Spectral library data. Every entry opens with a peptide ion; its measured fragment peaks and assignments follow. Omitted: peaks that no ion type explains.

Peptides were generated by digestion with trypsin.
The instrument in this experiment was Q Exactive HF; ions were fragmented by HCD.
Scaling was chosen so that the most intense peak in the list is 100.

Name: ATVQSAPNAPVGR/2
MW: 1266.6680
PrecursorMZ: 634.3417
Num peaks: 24
101.071 8 Imm-Q
145.097 5 a2
155.082 3 b2-H2O
173.092 5 b2
175.118 9 y1
201.123 3 internal-TV
212.102 3 internal-PN
228.134 18 internal-VQ
232.140 3 y2
254.150 27 b3-H2O
269.123 2 internal-QSA-H2O
283.140 3 internal-APN
287.136 3 internal-QSA
355.702 4 y7(2+)
428.260 18 y4
489.760 9 y10-H2O(2+)
499.299 3 y5
540.281 3 b6-H2O
710.393 100 y7
781.433 19 y8
868.463 49 y9
979.494 4 y10-NH3
996.533 23 y10
1095.590 5 y11
Match probability: 0.99

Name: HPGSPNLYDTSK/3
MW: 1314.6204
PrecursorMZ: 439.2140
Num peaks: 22
110.071 52 Imm-H
127.087 21 internal-PG-CO
129.102 91 y1-H2O
130.086 36 y1-NH3
136.076 100 Imm-Y
147.112 74 y1
155.081 14 internal-PG
212.102 29 internal-PN
234.144 40 y2
235.118 56 b2
274.129 16 b3-H2O
335.192 44 y3
361.161 40 b4-H2O
379.172 88 b4
432.208 11 y4-H2O
450.218 79 y4
453.209 13 internal-PGSPN
572.256 20 b6-H2O
590.266 57 b6
613.281 61 y5
686.324 11 b7-NH3
726.369 28 y6
Match probability: 0.99

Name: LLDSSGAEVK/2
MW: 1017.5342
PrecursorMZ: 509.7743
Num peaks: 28
102.055 1 Imm-E
129.102 10 y1-H2O
130.086 5 y1-NH3
147.113 11 y1
173.091 1 internal-AE-CO
183.076 5 internal-AE-H2O
199.180 100 a2
201.086 3 internal-AE
201.123 4 internal-LD-CO
203.066 1 internal-DS
227.175 20 b2
229.118 5 internal-LD
246.181 12 y2
258.108 2 internal-GAE
342.200 5 b3
345.140 4 internal-SGAE
357.174 2 internal-GAEV
357.213 4 y3-H2O
375.222 4 y3
446.260 3 y4
503.283 8 y5
590.313 10 y6
659.335 1 y7-H2O
677.344 22 y7
774.368 5 y8-H2O
775.351 3 y8-NH3
792.371 84 y8
905.454 19 y9
Match probability: 0.99

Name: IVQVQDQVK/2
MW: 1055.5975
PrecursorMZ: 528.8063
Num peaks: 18
101.071 26 Imm-Q
129.102 15 y1-H2O
130.087 10 y1-NH3
147.113 14 y1
185.165 100 a2
213.159 31 b2
341.218 14 b3
374.239 7 y3
413.724 29 y7-H2O(2+)
471.218 10 internal-QVQD
489.275 15 y4
600.300 13 y5-NH3
617.323 24 y5
716.393 38 y6
826.437 9 y7-H2O
827.429 36 y7-NH3
844.456 40 y7
943.527 10 y8
Match probability: 0.99

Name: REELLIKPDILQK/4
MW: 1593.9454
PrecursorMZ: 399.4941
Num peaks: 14
102.055 8 Imm-E
129.102 100 y1-H2O
130.086 5 y1-NH3
147.112 11 y1
258.144 4 y2-NH3
286.150 18 b2
326.172 6 internal-PDI
387.198 16 a3
388.253 6 y3
415.193 56 b3
421.260 7 y7(2+)
500.280 5 a4
528.279 33 b4
713.417 48 y6
Match probability: 0.99